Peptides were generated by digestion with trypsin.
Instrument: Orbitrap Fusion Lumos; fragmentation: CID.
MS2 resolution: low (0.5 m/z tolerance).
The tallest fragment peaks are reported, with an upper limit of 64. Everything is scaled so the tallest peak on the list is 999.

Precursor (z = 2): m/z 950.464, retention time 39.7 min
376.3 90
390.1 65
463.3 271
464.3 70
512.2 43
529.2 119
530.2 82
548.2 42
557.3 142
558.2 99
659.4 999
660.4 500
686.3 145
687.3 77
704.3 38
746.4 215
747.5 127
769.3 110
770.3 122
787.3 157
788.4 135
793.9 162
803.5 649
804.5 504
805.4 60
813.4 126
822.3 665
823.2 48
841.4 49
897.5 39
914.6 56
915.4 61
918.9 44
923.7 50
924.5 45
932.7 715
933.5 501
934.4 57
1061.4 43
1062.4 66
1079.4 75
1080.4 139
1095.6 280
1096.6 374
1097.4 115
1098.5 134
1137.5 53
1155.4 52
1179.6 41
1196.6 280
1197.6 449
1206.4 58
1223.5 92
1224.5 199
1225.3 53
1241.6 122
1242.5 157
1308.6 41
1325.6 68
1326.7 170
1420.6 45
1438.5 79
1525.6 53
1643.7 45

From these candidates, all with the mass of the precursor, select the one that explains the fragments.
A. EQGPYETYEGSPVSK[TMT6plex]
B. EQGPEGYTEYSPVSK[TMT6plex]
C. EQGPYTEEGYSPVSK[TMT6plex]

Candidate A: EQGPYETYEGSPVSK[TMT6plex].

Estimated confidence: near certain
Ion assignments:
y(1): 376.3
y(2): 463.3
y(2) iso1: 464.3
y(8)^2+: 548.2
b(5)-H2O: 557.3
y(4): 659.4
y(4) iso1: 660.4
b(6)-H2O: 686.3
b(6): 704.3
y(5): 746.4
y(5) iso1: 747.5
b(7)-H2O: 787.3
y(12)^2+: 793.9
y(6): 803.5
y(13)^2+: 822.3
y(7)-H2O: 914.6
y(7)-NH3: 915.4
y(7): 932.7
y(7) iso1: 933.5
b(9)-H2O: 1079.4
b(9)-NH3: 1080.4
y(8): 1095.6
b(10)-NH3: 1137.5
y(9)-NH3: 1179.6
y(9): 1196.6
b(11)-H2O: 1223.5
b(11)-NH3: 1224.5
b(11)-NH3 iso1: 1225.3
b(11): 1241.6
y(10)-NH3: 1308.6
y(10): 1325.6
b(13)-NH3: 1420.6